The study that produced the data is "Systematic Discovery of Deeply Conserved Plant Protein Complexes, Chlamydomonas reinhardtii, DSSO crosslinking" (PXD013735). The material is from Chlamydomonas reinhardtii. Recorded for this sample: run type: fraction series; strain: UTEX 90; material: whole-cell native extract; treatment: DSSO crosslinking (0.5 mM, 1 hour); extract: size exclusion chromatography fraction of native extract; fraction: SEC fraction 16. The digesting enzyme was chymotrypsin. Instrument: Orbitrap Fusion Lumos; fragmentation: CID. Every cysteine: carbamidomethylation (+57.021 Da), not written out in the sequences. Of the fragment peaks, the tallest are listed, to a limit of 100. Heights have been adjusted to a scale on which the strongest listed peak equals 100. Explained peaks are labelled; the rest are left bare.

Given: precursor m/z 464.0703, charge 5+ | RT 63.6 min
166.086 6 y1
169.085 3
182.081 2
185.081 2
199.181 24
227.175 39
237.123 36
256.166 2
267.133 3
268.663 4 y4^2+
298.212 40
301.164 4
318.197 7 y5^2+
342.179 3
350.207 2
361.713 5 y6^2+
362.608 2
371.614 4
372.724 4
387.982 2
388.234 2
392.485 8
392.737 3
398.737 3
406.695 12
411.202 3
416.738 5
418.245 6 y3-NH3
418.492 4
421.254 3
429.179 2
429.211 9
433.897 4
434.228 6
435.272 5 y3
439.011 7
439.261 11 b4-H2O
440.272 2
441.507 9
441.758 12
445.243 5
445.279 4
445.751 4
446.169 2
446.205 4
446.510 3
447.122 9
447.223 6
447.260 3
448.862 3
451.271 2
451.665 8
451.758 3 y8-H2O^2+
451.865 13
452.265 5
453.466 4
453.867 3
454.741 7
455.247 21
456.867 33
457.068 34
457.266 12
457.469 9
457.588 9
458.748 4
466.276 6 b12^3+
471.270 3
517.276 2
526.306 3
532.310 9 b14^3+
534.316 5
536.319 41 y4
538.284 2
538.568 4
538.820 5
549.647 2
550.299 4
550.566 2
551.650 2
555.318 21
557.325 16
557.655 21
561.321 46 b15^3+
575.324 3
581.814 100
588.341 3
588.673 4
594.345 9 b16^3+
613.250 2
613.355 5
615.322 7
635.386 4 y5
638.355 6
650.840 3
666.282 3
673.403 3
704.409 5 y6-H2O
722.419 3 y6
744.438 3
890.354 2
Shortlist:
#1 VTQKKVQDKLIDPTSVTRLF	probable, 90%
Formula: C104H178N28O31 | Monoisotopic mass: 2315.3213 Da | Intensity explained: 19% | Backbone bonds with an ion: 6 of 19 | From protein: Proteasome subunit alpha type (CHLRE_17g705400v5, A8IRE2) | Order not fixed by the main ion series: V1-D12, P13-T14, R18-L19